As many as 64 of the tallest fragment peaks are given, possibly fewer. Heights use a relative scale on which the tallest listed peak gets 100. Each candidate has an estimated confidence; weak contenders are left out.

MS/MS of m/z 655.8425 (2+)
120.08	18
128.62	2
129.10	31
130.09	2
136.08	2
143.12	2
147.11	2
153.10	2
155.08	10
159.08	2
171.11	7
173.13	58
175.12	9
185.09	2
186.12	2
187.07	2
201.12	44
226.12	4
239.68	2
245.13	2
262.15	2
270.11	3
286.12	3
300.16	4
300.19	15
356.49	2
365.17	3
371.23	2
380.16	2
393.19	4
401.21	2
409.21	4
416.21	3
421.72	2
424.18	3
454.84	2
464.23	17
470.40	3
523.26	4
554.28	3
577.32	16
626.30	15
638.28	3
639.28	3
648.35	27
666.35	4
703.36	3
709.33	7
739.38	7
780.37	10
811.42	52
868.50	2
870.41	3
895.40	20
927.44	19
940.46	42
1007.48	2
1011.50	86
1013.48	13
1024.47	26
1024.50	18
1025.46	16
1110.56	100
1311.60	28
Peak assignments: 136.08 [Y immonium] | 143.12 [internal VA-CO] | 171.11 [internal VA] | 173.13 [a(2)] | 175.12 [y(1)] | 201.12 [b(2)] | 262.15 [y(2)] | 300.16 [internal VAE] | 300.19 [b(3)] | 371.23 [b(4)] | 393.19 [y(3)] | 464.23 [y(4)] | 577.32 [y(5)] | 648.35 [y(6)] | 811.42 [y(7)] | 940.46 [y(8)] | 1011.50 [y(9)] | 1110.56 [y(10)]
Likeliest peptide: TVVAEYAIAMSR
Conf.: 99%
Modified residues: none
Calculated mass: 1309.6700 Da
Bond coverage: 10 of 11
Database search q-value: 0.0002
Precursor neutral mass: 1309.670 Da
Order not fixed by the main ion series: T1-V2

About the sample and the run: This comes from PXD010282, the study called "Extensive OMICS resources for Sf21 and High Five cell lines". Organisms in this study: Spodoptera frugiperda and Trichoplusia ni. Sample details: strain: High Five; material: cells; extract: tryptic peptides, high pH reversed-phase prefractionated; method: MaxQuant Andromeda peak list, HCD FTMS. Proteins were proteolysed with trypsin. Fragments with a clear isotope pattern were recalculated as singly charged ions.